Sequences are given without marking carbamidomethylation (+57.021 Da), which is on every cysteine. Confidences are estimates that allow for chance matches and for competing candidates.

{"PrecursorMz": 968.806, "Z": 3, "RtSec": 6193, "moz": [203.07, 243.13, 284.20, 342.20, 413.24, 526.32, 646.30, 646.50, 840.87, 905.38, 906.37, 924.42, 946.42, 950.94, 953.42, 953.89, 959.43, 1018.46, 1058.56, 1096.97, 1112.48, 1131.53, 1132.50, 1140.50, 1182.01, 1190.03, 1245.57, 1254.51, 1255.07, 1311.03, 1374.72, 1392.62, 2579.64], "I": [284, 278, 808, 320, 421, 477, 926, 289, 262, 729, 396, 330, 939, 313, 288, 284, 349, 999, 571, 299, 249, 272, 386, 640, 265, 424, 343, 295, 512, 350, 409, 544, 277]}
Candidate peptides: {"IAVLEVSGTIQDNGDSSSLLGSDGYNHR": "probable"}
Calculated mass: 2903.3897 Da
Matched intensity: 51%
Backbone bonds with an ion: 9 of 27
Organism: Bacillus atrophaeus
Neutral mass: 2903.396 Da
Annotation: 243.13 int(LE) | 284.20 b3 | 342.20 int(VLE) | 413.24 int(AVLE) | 526.32 b5 | 646.30 y5 | 905.38 y8 | 1018.46 y9 | 1096.97 y21^2+ | 1131.53 y10 | 1140.50 y22^2+ | 1190.03 y23^2+ | 1245.57 y24-H2O^2+ | 1392.62 y13

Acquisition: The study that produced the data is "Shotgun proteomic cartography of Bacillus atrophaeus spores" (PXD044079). The sample was prepared from Bacillus atrophaeus ATCC 9372. The sample: strain: ATCC 9372; material: spores; extract: SDS-PAGE single band, trypsin digest. Enzyme: trypsin. Acquisition instrument: Q Exactive HF.